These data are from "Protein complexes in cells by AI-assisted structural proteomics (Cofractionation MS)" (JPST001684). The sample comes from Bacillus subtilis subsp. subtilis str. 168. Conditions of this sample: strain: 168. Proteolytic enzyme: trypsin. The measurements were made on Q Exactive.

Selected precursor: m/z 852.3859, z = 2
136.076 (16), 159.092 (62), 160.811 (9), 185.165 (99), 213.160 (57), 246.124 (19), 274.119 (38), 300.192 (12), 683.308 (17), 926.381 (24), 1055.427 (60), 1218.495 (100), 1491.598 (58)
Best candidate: DYYAAVSFSNAPENR
Confidence: about even
Precursor neutral mass: 1702.757 Da
Explained peaks: 136.076 -> imm(Y), 683.308 -> b(6)